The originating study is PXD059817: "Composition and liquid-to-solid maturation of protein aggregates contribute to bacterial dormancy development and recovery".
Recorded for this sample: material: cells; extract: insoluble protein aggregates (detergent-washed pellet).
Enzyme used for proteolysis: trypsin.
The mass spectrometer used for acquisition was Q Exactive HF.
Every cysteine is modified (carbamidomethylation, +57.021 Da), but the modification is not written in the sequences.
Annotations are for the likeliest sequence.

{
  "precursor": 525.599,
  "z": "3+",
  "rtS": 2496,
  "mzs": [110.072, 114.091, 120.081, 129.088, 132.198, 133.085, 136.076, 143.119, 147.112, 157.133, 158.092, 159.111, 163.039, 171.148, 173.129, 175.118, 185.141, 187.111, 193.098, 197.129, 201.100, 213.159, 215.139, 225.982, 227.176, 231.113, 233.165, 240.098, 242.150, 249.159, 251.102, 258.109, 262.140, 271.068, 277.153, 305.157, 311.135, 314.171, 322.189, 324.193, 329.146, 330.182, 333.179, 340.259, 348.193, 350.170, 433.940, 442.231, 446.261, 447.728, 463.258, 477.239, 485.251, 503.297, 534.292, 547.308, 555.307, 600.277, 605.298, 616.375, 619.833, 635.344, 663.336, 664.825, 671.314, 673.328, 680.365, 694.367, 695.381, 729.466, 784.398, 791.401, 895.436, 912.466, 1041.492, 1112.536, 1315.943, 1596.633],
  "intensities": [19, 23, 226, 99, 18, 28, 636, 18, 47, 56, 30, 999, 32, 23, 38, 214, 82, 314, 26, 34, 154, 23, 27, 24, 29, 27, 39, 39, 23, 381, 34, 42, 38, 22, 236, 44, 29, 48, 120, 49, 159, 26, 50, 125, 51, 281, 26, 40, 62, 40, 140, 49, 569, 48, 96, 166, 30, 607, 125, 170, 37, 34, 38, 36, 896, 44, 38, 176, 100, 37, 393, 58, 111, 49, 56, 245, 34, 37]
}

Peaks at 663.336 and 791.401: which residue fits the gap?
Subtraction gives 128.065, which matches the residue mass of glutamine (Q) (128.059).

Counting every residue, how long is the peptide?
13 residues long.

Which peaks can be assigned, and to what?
y1 175.118
y2 322.189
y3 485.251
y4 600.277
y5 671.314
y6 784.398
y7 912.466
y8 1041.492
y9 1112.536
b2 187.111
b3 350.170
b4 463.258
b5 534.292
b6 663.336
b7 791.401
y1-17 158.092
y2-17 305.157
y7-17 895.436
y7-18^2+ 447.728
a2 159.111
a6 635.344
int(EQ-18) 240.098
int(QL) 242.150
int(YI-28) 249.159
int(EQ) 258.109
int(YI) 277.153
int(AEQ-18) 311.135
int(IAE) 314.171
int(AEQ) 329.146
int(YIA) 348.193
int(IAEQ) 442.231
F immonium 120.081
Y immonium 136.076

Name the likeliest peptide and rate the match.
SVYIAEQLADYFR [0.99]

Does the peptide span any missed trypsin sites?
There are none.

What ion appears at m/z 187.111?
The ion observed at m/z 187.111 is b2. It represents the first 2 residues (SV), charge 1+.